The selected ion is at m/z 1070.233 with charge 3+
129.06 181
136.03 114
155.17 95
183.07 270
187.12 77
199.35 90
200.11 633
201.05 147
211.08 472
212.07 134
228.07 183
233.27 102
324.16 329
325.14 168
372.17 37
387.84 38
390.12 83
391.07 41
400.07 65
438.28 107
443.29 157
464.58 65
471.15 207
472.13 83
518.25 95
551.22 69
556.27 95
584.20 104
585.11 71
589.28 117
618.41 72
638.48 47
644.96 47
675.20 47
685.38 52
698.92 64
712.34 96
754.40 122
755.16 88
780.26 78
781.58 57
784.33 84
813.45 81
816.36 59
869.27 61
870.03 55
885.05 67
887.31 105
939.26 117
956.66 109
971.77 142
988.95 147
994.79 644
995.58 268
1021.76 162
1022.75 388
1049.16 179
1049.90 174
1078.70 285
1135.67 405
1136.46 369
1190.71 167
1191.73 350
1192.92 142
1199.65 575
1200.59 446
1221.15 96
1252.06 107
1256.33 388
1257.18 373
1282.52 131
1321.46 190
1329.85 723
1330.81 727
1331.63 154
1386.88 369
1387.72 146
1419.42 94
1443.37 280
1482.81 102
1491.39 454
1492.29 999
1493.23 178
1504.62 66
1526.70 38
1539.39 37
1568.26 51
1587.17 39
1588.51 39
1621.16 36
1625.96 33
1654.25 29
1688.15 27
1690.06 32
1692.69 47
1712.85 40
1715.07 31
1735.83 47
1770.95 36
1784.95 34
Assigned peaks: {"y4": 390.12, "y5": 518.25, "y6": 589.28, "y9": 816.36, "y10": 887.31, "y15++": 754.40, "y19++": 971.77, "y21++": 1078.70, "y22++": 1135.67, "y23++": 1199.65, "y24++": 1256.33, "y25++": 1329.85, "y28++": 1491.39, "y28+++": 994.79, "b2": 228.07, "b4": 438.28, "b5": 551.22, "y1-H2O": 129.06, "y4-H2O": 372.17, "y7-NH3": 685.38, "y23-H2O++": 1190.71, "b2-NH3": 211.08, "a2 or y2-H2O": 200.11, "b29+++ or y20++": 1021.76, "immonium Y": 136.03}
Proposed peptides:
1) NIPLIFLQNITGFMVGRDYEAGGIAKDGAK (confidence 0.99)
PTMs: none
Theoretical neutral mass: 3207.6751 Da
Bond coverage: 14 of 29
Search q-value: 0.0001
Precursor neutral mass: 3207.677 Da
Order not fixed by the main ion series: N1-I2, P3-L4, I10-T11, G12-V15, G16-E20, G22-I24, D27-K30

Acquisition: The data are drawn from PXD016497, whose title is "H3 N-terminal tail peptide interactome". The analysed material came from Xenopus laevis. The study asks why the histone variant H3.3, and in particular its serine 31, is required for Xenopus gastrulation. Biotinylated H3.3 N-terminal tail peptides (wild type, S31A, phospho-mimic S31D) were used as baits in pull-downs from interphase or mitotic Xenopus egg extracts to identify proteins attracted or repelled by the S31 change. Sample details: material: egg extract; extract: biotinylated H3.3 N-terminal tail peptide pull-down, streptavidin beads. The digest was prepared with trypsin. Instrument = Orbitrap Fusion; fragmentation = HCD. MS2 resolution: low (0.5 m/z tolerance).